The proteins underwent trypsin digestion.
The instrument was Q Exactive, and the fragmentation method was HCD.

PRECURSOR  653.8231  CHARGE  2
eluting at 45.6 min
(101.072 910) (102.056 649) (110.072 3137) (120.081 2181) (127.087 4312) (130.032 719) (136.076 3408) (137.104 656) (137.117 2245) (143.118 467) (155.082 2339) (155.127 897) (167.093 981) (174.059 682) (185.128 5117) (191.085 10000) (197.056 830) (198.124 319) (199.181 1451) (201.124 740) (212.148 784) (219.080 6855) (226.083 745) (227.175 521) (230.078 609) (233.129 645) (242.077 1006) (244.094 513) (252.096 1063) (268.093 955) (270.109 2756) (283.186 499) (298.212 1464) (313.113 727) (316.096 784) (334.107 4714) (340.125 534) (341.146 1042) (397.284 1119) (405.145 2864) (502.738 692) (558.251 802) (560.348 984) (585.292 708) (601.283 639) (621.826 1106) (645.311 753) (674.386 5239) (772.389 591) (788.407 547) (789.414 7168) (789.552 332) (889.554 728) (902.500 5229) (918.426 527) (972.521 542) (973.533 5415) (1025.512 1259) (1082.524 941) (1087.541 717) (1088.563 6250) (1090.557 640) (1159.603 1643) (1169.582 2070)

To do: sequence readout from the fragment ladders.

The precursor m/z of 653.8231 at charge 2+ translates to a neutral mass of 1305.632 Da.

The y ions, taken from the C-terminus, build up from water plus a proton (19.018):
y1 185.128: +166.110 = R(+10.01)
y2 298.212: +113.084 = L/I
y3 397.284: +99.072 = V
y4 560.348: +163.064 = Y
y5 674.386: +114.038 = N
y6 789.414: +115.028 = D
y7 902.500: +113.086 = L/I
y8 973.533: +71.033 = A
y9 1088.563: +115.030 = D
y10 1159.603: +71.040 = A
Delta mass, final y ion to intact peptide (MH+): 147.04 = M(+15.99)

From a start of one proton (1.007), the b ions read from the N-terminal end:
b2 219.080: +218.073 = a gap that may be A + M(+15.99), or M + S (this step gives no order)
b3 334.107: +115.027 = D
b4 405.145: +71.038 = A

M[+15.9949]ADALDNYVIR[+10.0083] is the matched peptide, and its calculated mass is 1305.626 Da. The steps do not tell L from I, so the letters chosen there are not shown by the ladders.

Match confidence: 99%
Explained peaks:
  136.076 imm. Y
  155.082 b2-CH4SO
  185.128 y1
  191.085 a2
  219.080 b2
  230.078 internal-DN
  270.109 b3-CH4SO
  298.212 y2
  316.096 b3-H2O
  334.107 b3
  341.146 b4-CH4SO
  397.284 y3
  405.145 b4
  560.348 y4
  621.826 precursor-CH4SO++
  645.311 precursor-NH3++
  674.386 y5
  772.389 y6-NH3
  789.414 y6
  902.500 y7
  973.533 y8
  1088.563 y9
  1159.603 y10